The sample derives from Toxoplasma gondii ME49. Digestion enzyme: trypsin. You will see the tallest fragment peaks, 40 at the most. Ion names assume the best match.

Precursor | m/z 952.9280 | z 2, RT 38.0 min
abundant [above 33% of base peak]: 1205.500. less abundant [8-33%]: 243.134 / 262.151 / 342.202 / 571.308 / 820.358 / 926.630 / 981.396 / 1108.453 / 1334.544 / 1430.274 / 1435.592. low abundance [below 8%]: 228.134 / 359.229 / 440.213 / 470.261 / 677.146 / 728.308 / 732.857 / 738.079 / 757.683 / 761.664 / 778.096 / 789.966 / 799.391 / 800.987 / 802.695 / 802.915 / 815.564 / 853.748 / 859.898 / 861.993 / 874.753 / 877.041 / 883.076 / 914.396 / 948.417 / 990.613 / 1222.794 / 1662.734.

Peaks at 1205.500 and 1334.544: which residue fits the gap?
The observed gap, 129.044, agrees with the residue mass of glutamate (E), 129.043.

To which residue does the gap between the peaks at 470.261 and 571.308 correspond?
The gap comes to 101.047. The residue that fits is threonine (T), residue mass 101.048.

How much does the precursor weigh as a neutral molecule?
The expression (m/z − 1.00728) × 2 evaluates to 1903.841 Da.

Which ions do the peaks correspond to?
262.151 y2 +SR, 820.358 y7, 948.417 y8 +Q, 1108.453 y9 +C[Carbamidomethyl], 1205.500 y10 +P, 1334.544 y11 +E, 1435.592 y12 +T, 243.134 b2 +IE, 342.202 b3 +V, 470.261 b4 +Q, 571.308 b5 +T, 228.134 VQ internal

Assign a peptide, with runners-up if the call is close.
IEVQTEPC[Carbamidomethyl]QGGWEESR
Confidence: 0.99

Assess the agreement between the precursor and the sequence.
Error +2.3 ppm vs. calculated m/z 952.9258.

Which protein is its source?
phosphatidylserine decarboxylase (TGME49_269920, S8F4I9), residues 923 to 938.

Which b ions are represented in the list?
b2, b3, b4 and b5.